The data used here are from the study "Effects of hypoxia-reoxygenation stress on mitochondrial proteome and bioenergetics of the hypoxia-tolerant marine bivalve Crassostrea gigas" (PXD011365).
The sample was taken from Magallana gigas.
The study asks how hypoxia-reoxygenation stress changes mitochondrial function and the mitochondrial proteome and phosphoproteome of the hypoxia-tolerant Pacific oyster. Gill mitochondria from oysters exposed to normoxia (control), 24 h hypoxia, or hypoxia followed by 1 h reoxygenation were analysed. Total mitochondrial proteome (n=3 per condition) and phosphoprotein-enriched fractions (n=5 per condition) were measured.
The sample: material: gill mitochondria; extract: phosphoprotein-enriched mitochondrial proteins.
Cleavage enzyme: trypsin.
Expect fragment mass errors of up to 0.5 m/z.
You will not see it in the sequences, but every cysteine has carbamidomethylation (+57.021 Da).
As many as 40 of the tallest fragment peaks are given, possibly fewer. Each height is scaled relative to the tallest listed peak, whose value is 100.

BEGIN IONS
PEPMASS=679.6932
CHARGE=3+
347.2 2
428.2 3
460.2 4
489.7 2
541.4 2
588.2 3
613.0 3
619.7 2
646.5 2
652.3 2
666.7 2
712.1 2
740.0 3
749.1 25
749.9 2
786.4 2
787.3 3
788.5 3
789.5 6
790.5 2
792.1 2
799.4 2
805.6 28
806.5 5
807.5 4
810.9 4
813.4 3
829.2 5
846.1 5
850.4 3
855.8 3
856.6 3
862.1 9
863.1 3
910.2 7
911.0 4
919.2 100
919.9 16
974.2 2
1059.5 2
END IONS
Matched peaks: 347.2 -> y3 +N[Deamidated]GR | 460.2 -> y4 +L | 588.2 -> y5 +Q | 850.4 -> y7 +DF | 489.7 -> y8^2 +K | 749.1 -> y12^2 | 805.6 -> y13^2 +I | 862.1 -> y14^2 +L | 919.2 -> y15^2 +N | 428.2 -> b4 | 541.4 -> b5 +I | 799.4 -> b7 +EE | 1059.5 -> b9 +FI | 789.5 -> b13^2 | 846.1 -> b14^2 +L
Peptide: TVNLIEEFIKDFQLN[Deamidated]GR
Assignment confidence: strong, 95%
PTMs: deamidation on N15
Molecular formula: C92H145N23O29
Monoisotopic mass: 2036.0579 Da
Explained intensity: 69%
Backbone bonds with an ion: 10 of 16
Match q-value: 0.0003
Precursor neutral mass: 2036.058 Da